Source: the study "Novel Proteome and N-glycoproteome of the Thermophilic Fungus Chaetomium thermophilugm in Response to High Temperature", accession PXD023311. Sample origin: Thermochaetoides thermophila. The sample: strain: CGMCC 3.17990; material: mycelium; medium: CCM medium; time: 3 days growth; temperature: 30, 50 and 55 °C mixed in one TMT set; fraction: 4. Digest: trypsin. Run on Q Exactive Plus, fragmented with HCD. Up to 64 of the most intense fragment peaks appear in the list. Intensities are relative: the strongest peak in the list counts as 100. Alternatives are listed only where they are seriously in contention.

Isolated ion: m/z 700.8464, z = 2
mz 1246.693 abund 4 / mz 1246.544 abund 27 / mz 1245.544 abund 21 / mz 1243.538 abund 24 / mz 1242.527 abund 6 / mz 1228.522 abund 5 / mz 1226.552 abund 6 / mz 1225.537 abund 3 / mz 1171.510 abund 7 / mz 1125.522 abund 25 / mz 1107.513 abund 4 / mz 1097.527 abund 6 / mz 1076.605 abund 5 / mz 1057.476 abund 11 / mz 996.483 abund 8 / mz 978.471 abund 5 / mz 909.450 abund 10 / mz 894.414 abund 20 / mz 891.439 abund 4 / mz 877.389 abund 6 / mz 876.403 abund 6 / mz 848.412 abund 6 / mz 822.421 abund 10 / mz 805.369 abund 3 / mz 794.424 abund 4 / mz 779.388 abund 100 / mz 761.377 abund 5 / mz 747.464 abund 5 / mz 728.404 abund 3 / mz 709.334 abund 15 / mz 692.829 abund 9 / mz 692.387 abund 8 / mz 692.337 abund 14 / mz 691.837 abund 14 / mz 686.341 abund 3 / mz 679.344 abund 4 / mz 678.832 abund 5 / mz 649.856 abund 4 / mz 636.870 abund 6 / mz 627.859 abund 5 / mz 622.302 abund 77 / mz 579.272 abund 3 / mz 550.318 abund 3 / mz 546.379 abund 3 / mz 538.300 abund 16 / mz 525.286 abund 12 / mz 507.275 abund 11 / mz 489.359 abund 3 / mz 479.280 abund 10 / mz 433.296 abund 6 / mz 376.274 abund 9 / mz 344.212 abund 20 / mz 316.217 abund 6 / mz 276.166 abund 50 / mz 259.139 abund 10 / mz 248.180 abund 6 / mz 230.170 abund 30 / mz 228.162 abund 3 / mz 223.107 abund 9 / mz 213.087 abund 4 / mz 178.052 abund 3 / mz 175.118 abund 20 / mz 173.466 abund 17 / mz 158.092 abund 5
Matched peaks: 175.118 is y1 +R, 276.166 is y2 +T, 579.272 is y5 +SSE, 779.388 is y7 +SL, 894.414 is y8 +N(+0.98), 1057.476 is y9 +Y, 344.212 is b1 +(+229.16)-N, 507.275 is b2 +Y, 622.302 is b3 +N(+0.98), 709.334 is b4 +S, 822.421 is b5 +L, 909.450 is b6 +S, 996.483 is b7 +S, 1125.522 is b8 +E, 158.092 is y1-NH3, 259.139 is y2-NH3, 761.377 is y7-H2O, 876.403 is y8-H2O, 877.389 is y8-NH3, 891.439 is b6-H2O, 978.471 is b7-H2O, 1107.513 is b8-H2O, 316.217 is a1, 479.280 is a2, 794.424 is a5, 1097.527 is a8, 691.837 is prec-H2O^2, 692.337 is prec-NH3^2, 230.170 is whole tag
Possible sequences:
1. (+229.16)-NYN(+0.98)SLSSETR, 0.99
Modified residues: a TMT 6/10/11-plex tag on the N-terminus and deamidation on N3
Molecular formula: C55[13C]4H94N15[15N]O23
Monoisotopic mass: 1399.6782 Da
Cleavages seen: 9 of 9
Protein match: AAA+ ATPase domain-containing protein (CTHT_0001590, G0RZ38)
Taxon: Chaetomium thermophilum
Measured neutral mass: 1399.678 Da